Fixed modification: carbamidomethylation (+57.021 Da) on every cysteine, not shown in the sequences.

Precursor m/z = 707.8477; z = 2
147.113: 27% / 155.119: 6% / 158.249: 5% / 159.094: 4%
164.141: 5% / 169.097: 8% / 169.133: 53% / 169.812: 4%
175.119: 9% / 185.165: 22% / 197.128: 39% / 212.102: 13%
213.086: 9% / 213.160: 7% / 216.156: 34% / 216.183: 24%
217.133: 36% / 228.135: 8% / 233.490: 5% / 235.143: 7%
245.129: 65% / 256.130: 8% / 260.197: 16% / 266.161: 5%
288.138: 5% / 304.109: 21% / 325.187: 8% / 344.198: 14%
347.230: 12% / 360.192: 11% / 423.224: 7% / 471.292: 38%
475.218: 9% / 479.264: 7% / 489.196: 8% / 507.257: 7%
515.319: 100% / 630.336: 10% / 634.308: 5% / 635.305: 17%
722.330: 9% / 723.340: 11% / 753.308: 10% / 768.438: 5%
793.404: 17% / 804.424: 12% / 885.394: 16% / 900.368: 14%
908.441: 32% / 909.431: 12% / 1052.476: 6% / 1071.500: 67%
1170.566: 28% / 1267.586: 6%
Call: FPVYDYDPASLK (almost certain, 99%)
PTMs: none
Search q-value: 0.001
Protein's organism: Bos taurus
Cleavage: one end was not made by the enzyme
Peaks accounted for: 147.11 y1, 260.20 y2, 347.23 y3, 515.32 y5, 630.34 y6, 793.40 y7, 908.44 y8, 1071.50 y9, 1170.57 y10, 634.31 y11++, 245.13 b2, 344.20 b3, 507.26 b4, 900.37 b7, 217.13 a2, 479.26 a4, 169.10 internal PA, 169.13 internal PV-CO, 197.13 internal PV, 213.09 internal DP, 256.13 internal PAS, 360.19 internal PVY, 475.22 internal PVYD, 753.31 internal PVYDYD

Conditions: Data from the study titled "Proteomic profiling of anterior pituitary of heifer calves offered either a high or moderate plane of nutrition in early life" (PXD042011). Derived from Bos taurus. Experimental condition: material: anterior pituitary; time: 21 weeks of age. Enzymatic digestion was performed using trypsin. The peptide ions were fragmented by HCD; the mass spectrometer was Q Exactive HF.